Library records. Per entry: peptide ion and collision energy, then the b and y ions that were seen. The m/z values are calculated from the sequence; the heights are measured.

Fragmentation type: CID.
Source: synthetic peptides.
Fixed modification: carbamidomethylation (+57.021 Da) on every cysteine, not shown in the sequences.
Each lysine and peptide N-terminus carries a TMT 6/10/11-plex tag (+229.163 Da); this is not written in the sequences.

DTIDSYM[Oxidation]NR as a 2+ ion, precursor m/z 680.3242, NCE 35
289.162 2 y2
345.197 15 b1
436.197 2 y3
446.245 6 b2
559.329 9 b3
599.261 4 y4
674.356 100 b4
686.293 30 y5
761.388 6 b5
801.320 4 y6
914.404 2 y7
924.451 9 b6
1015.451 9 y8
1071.487 4 b7
1185.530 2 b8

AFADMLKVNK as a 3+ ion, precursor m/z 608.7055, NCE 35
301.207 6 b1
376.276 6 y1
448.276 5 b2
473.826 13 y4^2
490.319 11 y2
519.313 4 b3
530.368 4 y5^2
589.387 14 y3
595.888 100 y6^2
618.365 15 b7^2
634.340 48 b4
653.402 7 y7^2
667.899 12 b8^2
688.920 8 y8^2
724.920 12 b9^2
762.455 21 y9^2
765.380 4 b5
878.464 4 b6
946.645 2 y4
1059.729 2 y5

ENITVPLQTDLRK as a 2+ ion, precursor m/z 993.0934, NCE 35
359.213 5 b1
376.276 12 y1
473.256 21 b2
532.377 1 y2
586.340 14 b3
600.369 2 y8^2
645.461 91 y3
649.903 1 y9^2
687.387 35 b4
700.427 2 y10^2
756.969 8 y11^2
760.488 4 y4
786.456 55 b5
805.459 15 b12^2
813.991 7 y12^2
861.536 6 y5
883.509 2 b6
996.593 1 b7
1102.678 2 y7
1124.651 2 b8
1199.731 100 y8
1225.699 1 b9
1298.799 10 y9
1340.726 40 b10
1399.847 17 y10
1512.931 3 y11
1609.911 7 b12
1626.974 7 y12

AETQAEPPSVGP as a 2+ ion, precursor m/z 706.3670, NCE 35
456.245 2 y5
553.298 62 y6
659.356 2 b4
682.341 4 y7
730.393 3 b5
859.436 100 b6
956.489 2 b7
1140.573 2 b9
1239.642 6 b10

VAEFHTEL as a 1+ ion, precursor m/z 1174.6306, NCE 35
329.239 2 b1
400.276 10 b2
499.251 3 y4
529.318 54 b3
646.320 4 y5
676.387 65 b4
775.362 3 y6
813.446 68 b5
846.399 16 y7
914.493 44 b6
1043.536 100 b7

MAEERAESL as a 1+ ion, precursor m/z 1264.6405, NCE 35
361.211 2 b1
432.248 5 b2
561.290 14 b3
575.315 27 y5
690.333 17 b4
704.357 51 y6
833.400 19 y7
846.434 30 b5
904.437 6 y8
917.471 14 b6
1046.514 100 b7
1133.546 32 b8

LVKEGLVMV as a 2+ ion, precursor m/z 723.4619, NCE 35
343.254 5 b1
442.323 2 b2
464.815 14 b4^2
493.326 11 b5^2
549.868 55 b6^2
599.402 100 b7^2
664.922 76 b8^2
799.581 2 b3
928.623 2 b4
1004.601 3 y7
1098.729 3 b6
1103.670 5 y8
1197.797 3 b7

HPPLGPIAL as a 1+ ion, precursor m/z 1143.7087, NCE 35
367.229 2 b1
674.419 3 b4
680.434 3 y7
731.440 4 b5
777.487 100 y8
941.577 3 b7
1012.614 7 b8

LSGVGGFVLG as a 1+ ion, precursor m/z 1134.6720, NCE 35
343.254 2 b1
430.286 6 b2
487.308 9 b3
586.376 20 b4
643.398 11 b5
700.419 19 b6
792.425 1 y9
847.488 71 b7
946.556 100 b8
1059.640 89 b9

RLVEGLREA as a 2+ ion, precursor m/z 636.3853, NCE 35
364.237 6 b4^2
375.199 3 y3
386.271 15 b1
387.211 3 y7^2
392.748 1 b5^2
449.290 1 b6^2
488.283 3 y4
499.355 4 b2
527.340 40 b7^2
545.304 74 y5
591.861 100 b8^2
598.424 9 b3
674.347 4 y6
727.466 60 b4
773.415 7 y7
784.488 3 b5
886.499 35 y8
897.572 7 b6